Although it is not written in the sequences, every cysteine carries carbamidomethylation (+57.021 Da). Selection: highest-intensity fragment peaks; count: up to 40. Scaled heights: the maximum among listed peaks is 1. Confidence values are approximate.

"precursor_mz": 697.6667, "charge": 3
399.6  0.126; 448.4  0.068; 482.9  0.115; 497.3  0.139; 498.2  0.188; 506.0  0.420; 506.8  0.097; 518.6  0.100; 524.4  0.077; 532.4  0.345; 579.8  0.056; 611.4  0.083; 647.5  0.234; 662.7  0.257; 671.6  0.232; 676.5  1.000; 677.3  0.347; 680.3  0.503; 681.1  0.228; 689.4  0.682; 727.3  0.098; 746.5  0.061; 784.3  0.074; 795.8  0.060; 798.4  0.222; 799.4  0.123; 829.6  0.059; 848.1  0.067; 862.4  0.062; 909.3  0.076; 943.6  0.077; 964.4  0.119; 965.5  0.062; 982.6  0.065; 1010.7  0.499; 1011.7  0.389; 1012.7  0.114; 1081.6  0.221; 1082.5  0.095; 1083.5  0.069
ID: [+27.9949]-NEHGM[+15.9949]NAPSVPEFIYLTK 35%
Measured neutral mass: 2089.978 Da
Peaks accounted for: 524.4 y4, 1010.7 y8, 506.0 y8^2+, 647.5 y11^2+, 727.3 b6, 798.4 b7, 982.6 b9, 1081.6 b10, 482.9 b9-18^2+, 532.4 b10-18^2+, 799.4 b7 iso1, 1011.7 y8 iso1, 1082.5 b10 iso1

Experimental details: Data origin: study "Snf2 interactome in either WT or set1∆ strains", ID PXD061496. In terms of species, the sample is from Saccharomyces cerevisiae. Sample conditions: material: Snf2-GFP affinity purification; extract: GFP nanobody pull-down, in-gel trypsin digest. Proteins were digested with trypsin. The mass spectrometer was Orbitrap Fusion. Fragments were measured at unit resolution, so match them within 0.5 m/z.